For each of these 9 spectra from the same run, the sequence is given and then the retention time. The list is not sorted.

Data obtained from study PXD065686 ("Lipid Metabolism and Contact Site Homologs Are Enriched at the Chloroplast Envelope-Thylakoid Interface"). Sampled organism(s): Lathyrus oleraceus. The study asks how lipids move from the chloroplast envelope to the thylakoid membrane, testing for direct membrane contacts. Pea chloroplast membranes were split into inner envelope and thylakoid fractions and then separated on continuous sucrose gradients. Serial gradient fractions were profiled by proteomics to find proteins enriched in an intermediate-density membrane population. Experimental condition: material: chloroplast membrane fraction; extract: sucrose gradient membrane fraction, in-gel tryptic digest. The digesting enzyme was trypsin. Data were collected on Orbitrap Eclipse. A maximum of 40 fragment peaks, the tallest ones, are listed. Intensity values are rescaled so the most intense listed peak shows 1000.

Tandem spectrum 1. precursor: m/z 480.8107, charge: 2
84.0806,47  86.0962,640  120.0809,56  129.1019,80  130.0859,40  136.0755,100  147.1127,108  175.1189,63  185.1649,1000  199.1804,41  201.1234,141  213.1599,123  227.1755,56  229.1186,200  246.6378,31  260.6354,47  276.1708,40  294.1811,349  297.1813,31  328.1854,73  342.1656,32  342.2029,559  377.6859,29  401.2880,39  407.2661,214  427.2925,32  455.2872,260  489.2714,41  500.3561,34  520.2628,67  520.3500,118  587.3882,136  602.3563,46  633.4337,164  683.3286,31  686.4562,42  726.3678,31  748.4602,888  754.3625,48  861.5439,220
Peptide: VIDLLLFK
Assignment confidence: 0.99
Other possibilities: none in contention
Annotation:
84.0806,47[imm. K-NH3]  86.0962,640[imm. L/I]  120.0809,56[imm. F]  129.1019,80[y1-H2O]  130.0859,40[y1-NH3]  136.0755,100[?]  147.1127,108[y1]  175.1189,63[?]  185.1649,1000[a2]  199.1804,41[int LL-CO]  201.1234,141[int ID-CO]  213.1599,123[b2]  227.1755,56[int LL]  229.1186,200[int ID]  246.6378,31[?]  260.6354,47[?]  276.1708,40[y2-H2O]  294.1811,349[y2]  297.1813,31[?]  328.1854,73[b3]  342.1656,32[?]  342.2029,559[int IDL]  377.6859,29[?]  401.2880,39[?]  407.2661,214[y3]  427.2925,32[?]  455.2872,260[int IDLL]  489.2714,41[?]  500.3561,34[?]  520.2628,67[?]  520.3500,118[y4]  587.3882,136[?]  602.3563,46[?]  633.4337,164[y5]  683.3286,31[?]  686.4562,42[?]  726.3678,31[?]  748.4602,888[y6]  754.3625,48[?]  861.5439,220[y7]
Eluted at 92.6 min

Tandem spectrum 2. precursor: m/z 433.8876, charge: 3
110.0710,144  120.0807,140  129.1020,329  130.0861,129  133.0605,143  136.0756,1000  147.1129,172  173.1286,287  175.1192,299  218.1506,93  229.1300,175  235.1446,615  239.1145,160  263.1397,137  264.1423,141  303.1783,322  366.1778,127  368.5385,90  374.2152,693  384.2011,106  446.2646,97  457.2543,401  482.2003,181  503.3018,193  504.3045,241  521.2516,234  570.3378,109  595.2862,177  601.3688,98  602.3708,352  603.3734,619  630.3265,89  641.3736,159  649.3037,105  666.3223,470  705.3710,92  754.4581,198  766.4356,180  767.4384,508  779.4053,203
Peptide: DQTHLALM[Oxidation]AGAR
Assignment confidence: 0.99
Other possibilities: none in contention
Annotation:
110.0710,144[imm. H]  120.0807,140[?]  129.1020,329[?]  130.0861,129[?]  133.0605,143[?]  136.0756,1000[?]  147.1129,172[?]  173.1286,287[?]  175.1192,299[y1]  218.1506,93[?]  229.1300,175[y2-NH3]  235.1446,615[?]  239.1145,160[?]  263.1397,137[?]  264.1423,141[?]  303.1783,322[y3]  366.1778,127[?]  368.5385,90[?]  374.2152,693[y4]  384.2011,106[?]  446.2646,97[?]  457.2543,401[y5-CH4SO]  482.2003,181[b4]  503.3018,193[?]  504.3045,241[?]  521.2516,234[y5]  570.3378,109[y6-CH4SO]  595.2862,177[b5]  601.3688,98[?]  602.3708,352[?]  603.3734,619[?]  630.3265,89[?]  641.3736,159[y7-CH4SO]  649.3037,105[?]  666.3223,470[b6]  705.3710,92[y7]  754.4581,198[y8-CH4SO]  766.4356,180[?]  767.4384,508[?]  779.4053,203[b7]
Eluted at 27.3 min

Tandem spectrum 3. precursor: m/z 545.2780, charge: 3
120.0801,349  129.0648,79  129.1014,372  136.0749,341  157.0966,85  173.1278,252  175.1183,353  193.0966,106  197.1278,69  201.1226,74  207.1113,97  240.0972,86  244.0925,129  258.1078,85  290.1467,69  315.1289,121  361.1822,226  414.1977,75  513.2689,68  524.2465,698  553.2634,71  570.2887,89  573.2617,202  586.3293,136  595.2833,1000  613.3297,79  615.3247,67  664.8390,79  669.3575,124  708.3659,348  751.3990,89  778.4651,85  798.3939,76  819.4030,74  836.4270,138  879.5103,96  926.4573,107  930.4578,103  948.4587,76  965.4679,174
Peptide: GVVNEAVEQIAYADR
Assignment confidence: 0.99
Other possibilities: none in contention
Annotation:
120.0801,349[?]  129.0648,79[?]  129.1014,372[a2]  136.0749,341[imm. Y]  157.0966,85[b2]  173.1278,252[?]  175.1183,353[y1]  193.0966,106[?]  197.1278,69[?]  201.1226,74[?]  207.1113,97[?]  240.0972,86[int EQ-H2O]  244.0925,129[int NE]  258.1078,85[int EQ]  290.1467,69[y2]  315.1289,121[int NEA]  361.1822,226[y3]  414.1977,75[int VNEA]  513.2689,68[?]  524.2465,698[y4]  553.2634,71[b6-NH3]  570.2887,89[b6]  573.2617,202[?]  586.3293,136[?]  595.2833,1000[y5]  613.3297,79[?]  615.3247,67[?]  664.8390,79[?]  669.3575,124[b7]  708.3659,348[y6]  751.3990,89[?]  778.4651,85[?]  798.3939,76[b8]  819.4030,74[y7-NH3]  836.4270,138[y7]  879.5103,96[?]  926.4573,107[b9]  930.4578,103[?]  948.4587,76[?]  965.4679,174[y8]
Eluted at 77.2 min

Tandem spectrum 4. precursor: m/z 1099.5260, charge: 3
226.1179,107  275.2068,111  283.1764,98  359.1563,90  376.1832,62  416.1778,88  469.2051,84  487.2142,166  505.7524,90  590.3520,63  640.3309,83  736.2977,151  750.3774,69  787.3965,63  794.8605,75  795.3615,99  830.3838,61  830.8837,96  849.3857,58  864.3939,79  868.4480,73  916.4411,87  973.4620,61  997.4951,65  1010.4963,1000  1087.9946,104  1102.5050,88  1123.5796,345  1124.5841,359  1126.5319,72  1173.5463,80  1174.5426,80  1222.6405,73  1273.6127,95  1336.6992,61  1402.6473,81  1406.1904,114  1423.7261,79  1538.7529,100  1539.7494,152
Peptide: ATADQPGKVEEFEGEAVDSNVLPYC[Carbamidomethyl]SIDKK
Assignment confidence: 0.99
Other possibilities: none in contention
Annotation:
226.1179,107[b3-H2O]  275.2068,111[y2]  283.1764,98[int PGK]  359.1563,90[b4]  376.1832,62[?]  416.1778,88[int TADQ]  469.2051,84[b5-H2O]  487.2142,166[b5]  505.7524,90[y8^2+]  590.3520,63[y5]  640.3309,83[int PGKVEE]  736.2977,151[int PYC[Carbamidomethyl]SID]  750.3774,69[y6]  787.3965,63[?]  794.8605,75[b15^2+]  795.3615,99[b15^2+ 13C]  830.3838,61[b16^2+]  830.8837,96[b16^2+ 13C]  849.3857,58[?]  864.3939,79[?]  868.4480,73[b9]  916.4411,87[?]  973.4620,61[?]  997.4951,65[b10]  1010.4963,1000[y8]  1087.9946,104[?]  1102.5050,88[?]  1123.5796,345[y9]  1124.5841,359[y9 13C]  1126.5319,72[b11]  1173.5463,80[?]  1174.5426,80[?]  1222.6405,73[y10]  1273.6127,95[b12]  1336.6992,61[y11]  1402.6473,81[b13]  1406.1904,114[?]  1423.7261,79[y12]  1538.7529,100[y13]  1539.7494,152[y13 13C]
Eluted at 73.9 min

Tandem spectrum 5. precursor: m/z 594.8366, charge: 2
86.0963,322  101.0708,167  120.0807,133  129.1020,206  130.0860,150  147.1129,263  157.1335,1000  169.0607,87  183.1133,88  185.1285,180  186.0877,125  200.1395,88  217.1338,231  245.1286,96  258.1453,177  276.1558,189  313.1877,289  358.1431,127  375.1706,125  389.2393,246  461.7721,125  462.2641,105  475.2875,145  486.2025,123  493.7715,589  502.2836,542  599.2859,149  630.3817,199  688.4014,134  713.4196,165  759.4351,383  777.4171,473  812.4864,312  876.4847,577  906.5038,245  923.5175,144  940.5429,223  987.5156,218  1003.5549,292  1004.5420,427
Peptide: AIQVM[Oxidation]QILEK
Assignment confidence: 0.99
Other possibilities: none in contention
Annotation:
86.0963,322[imm. L/I]  101.0708,167[imm. Q]  120.0807,133[?]  129.1020,206[y1-H2O]  130.0860,150[y1-NH3]  147.1129,263[y1]  157.1335,1000[a2]  169.0607,87[?]  183.1133,88[?]  185.1285,180[b2]  186.0877,125[?]  200.1395,88[?]  217.1338,231[?]  245.1286,96[?]  258.1453,177[y2-H2O]  276.1558,189[y2]  313.1877,289[b3]  358.1431,127[?]  375.1706,125[int QVM[Oxidation]]  389.2393,246[y3]  461.7721,125[?]  462.2641,105[?]  475.2875,145[?]  486.2025,123[?]  493.7715,589[y8-H2O^2+]  502.2836,542[?]  599.2859,149[?]  630.3817,199[y5]  688.4014,134[?]  713.4196,165[y6-CH4SO]  759.4351,383[?]  777.4171,473[y6]  812.4864,312[y7-CH4SO]  876.4847,577[y7]  906.5038,245[?]  923.5175,144[?]  940.5429,223[y8-CH4SO]  987.5156,218[y8-NH3]  1003.5549,292[?]  1004.5420,427[y8]
Likely also present: ANPFANVSLQK (2+, m/z 594.82): b2 186.0877, y4 475.2875, y6 688.4014, y7 759.4351, y8 906.5038, y9 1003.5549
Eluted at 57.6 min

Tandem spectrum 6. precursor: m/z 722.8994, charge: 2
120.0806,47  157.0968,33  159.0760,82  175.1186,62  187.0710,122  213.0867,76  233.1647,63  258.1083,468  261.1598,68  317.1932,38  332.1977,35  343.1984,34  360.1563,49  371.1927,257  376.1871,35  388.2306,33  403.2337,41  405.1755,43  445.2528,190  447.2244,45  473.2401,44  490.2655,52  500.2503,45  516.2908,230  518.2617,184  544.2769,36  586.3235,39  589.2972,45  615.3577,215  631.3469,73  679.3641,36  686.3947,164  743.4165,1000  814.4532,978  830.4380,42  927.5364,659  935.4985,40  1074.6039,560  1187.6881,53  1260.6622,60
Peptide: DAALFLAGAVAGAAAR
Assignment confidence: 0.99
Other possibilities: none in contention
Annotation:
120.0806,47[imm. F]  157.0968,33[?]  159.0760,82[a2]  175.1186,62[y1]  187.0710,122[b2]  213.0867,76[?]  233.1647,63[int LF-CO]  258.1083,468[b3]  261.1598,68[int LF]  317.1932,38[y3]  332.1977,35[int ALF]  343.1984,34[a4]  360.1563,49[?]  371.1927,257[b4]  376.1871,35[?]  388.2306,33[y4]  403.2337,41[int AALF]  405.1755,43[?]  445.2528,190[y5]  447.2244,45[?]  473.2401,44[?]  490.2655,52[a5]  500.2503,45[b5-H2O]  516.2908,230[y6]  518.2617,184[b5]  544.2769,36[?]  586.3235,39[?]  589.2972,45[?]  615.3577,215[y7]  631.3469,73[b6]  679.3641,36[?]  686.3947,164[y8]  743.4165,1000[y9]  814.4532,978[y10]  830.4380,42[b9]  927.5364,659[y11]  935.4985,40[?]  1074.6039,560[y12]  1187.6881,53[y13]  1260.6622,60[?]
Eluted at 90.8 min

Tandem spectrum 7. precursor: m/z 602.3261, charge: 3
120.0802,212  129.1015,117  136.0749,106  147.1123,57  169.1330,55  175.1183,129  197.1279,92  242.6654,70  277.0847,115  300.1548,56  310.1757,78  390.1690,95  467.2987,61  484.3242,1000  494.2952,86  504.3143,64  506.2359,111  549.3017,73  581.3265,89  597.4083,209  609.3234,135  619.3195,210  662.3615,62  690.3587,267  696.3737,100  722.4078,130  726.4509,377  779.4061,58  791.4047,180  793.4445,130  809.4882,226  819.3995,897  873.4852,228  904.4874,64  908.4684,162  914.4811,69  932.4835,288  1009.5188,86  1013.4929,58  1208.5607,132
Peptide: RYGELAEIM[Oxidation]EIPVLR
Assignment confidence: 0.99
Other possibilities: none in contention
Annotation:
120.0802,212[?]  129.1015,117[?]  136.0749,106[imm. Y]  147.1123,57[?]  169.1330,55[int PV-CO]  175.1183,129[y1]  197.1279,92[int PV]  242.6654,70[y4^2+]  277.0847,115[int M[Oxidation]E]  300.1548,56[int GEL]  310.1757,78[?]  390.1690,95[int EIM[Oxidation]]  467.2987,61[y4-NH3]  484.3242,1000[y4]  494.2952,86[?]  504.3143,64[?]  506.2359,111[b4]  549.3017,73[y9-H2O^2+]  581.3265,89[?]  597.4083,209[y5]  609.3234,135[?]  619.3195,210[b5]  662.3615,62[a6]  690.3587,267[b6]  696.3737,100[?]  722.4078,130[?]  726.4509,377[y6]  779.4061,58[?]  791.4047,180[a7]  793.4445,130[?]  809.4882,226[y7-CH4SO]  819.3995,897[b7]  873.4852,228[y7]  904.4874,64[a8]  908.4684,162[?]  914.4811,69[b8-H2O]  932.4835,288[b8]  1009.5188,86[?]  1013.4929,58[?]  1208.5607,132[b10]
Eluted at 82.8 min

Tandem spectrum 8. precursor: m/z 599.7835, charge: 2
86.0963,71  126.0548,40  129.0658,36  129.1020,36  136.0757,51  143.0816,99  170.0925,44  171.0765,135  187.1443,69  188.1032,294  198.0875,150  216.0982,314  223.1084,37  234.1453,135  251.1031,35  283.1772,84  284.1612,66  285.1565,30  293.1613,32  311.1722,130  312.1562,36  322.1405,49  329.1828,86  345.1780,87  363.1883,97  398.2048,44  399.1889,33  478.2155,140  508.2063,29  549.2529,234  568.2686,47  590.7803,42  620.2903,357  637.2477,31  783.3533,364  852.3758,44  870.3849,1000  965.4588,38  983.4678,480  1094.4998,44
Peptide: NTLSYAADESK
Assignment confidence: 0.99
Other possibilities: none in contention
Annotation:
86.0963,71[imm. L/I]  126.0548,40[?]  129.0658,36[?]  129.1020,36[y1-H2O]  136.0757,51[imm. Y]  143.0816,99[int AA]  170.0925,44[?]  171.0765,135[?]  187.1443,69[?]  188.1032,294[a2]  198.0875,150[b2-H2O]  216.0982,314[b2]  223.1084,37[int SY-CO]  234.1453,135[y2]  251.1031,35[int SY]  283.1772,84[?]  284.1612,66[?]  285.1565,30[?]  293.1613,32[?]  311.1722,130[b3-H2O]  312.1562,36[b3-NH3]  322.1405,49[int SYA]  329.1828,86[b3]  345.1780,87[y3-H2O]  363.1883,97[y3]  398.2048,44[b4-H2O]  399.1889,33[b4-NH3]  478.2155,140[y4]  508.2063,29[?]  549.2529,234[y5]  568.2686,47[?]  590.7803,42[prec-H2O^2+]  620.2903,357[y6]  637.2477,31[?]  783.3533,364[y7]  852.3758,44[y8-H2O]  870.3849,1000[y8]  965.4588,38[y9-H2O]  983.4678,480[y9]  1094.4998,44[?]
Eluted at 22.5 min

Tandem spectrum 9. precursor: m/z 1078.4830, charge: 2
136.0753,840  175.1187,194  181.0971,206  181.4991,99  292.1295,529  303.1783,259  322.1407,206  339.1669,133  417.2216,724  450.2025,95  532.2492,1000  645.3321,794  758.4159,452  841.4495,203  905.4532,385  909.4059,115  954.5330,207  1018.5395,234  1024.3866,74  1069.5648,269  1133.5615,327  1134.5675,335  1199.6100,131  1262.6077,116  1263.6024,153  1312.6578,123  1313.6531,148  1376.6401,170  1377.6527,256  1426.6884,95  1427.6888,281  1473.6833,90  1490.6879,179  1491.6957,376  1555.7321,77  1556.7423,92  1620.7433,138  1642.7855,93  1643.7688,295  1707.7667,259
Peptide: SAYQSENNEDLM[Oxidation]IIDNGAR
Assignment confidence: 0.99
Other possibilities: none in contention
Annotation:
136.0753,840[imm. Y]  175.1187,194[y1]  181.0971,206[?]  181.4991,99[?]  292.1295,529[int YQ]  303.1783,259[y3]  322.1407,206[b3]  339.1669,133[?]  417.2216,724[y4]  450.2025,95[b4]  532.2492,1000[y5]  645.3321,794[y6]  758.4159,452[y7]  841.4495,203[y8-CH4SO]  905.4532,385[y8]  909.4059,115[y16-NH3^2+]  954.5330,207[y9-CH4SO]  1018.5395,234[y9]  1024.3866,74[?]  1069.5648,269[y10-CH4SO]  1133.5615,327[y10]  1134.5675,335[y10 13C]  1199.6100,131[?]  1262.6077,116[y11]  1263.6024,153[y11 13C]  1312.6578,123[y12-CH4SO]  1313.6531,148[y12-CH4SO 13C]  1376.6401,170[y12]  1377.6527,256[y12 13C]  1426.6884,95[y13-CH4SO]  1427.6888,281[?]  1473.6833,90[y13-NH3]  1490.6879,179[y13]  1491.6957,376[?]  1555.7321,77[y14-CH4SO]  1556.7423,92[y14-CH4SO 13C]  1620.7433,138[?]  1642.7855,93[?]  1643.7688,295[?]  1707.7667,259[?]
Eluted at 59.6 min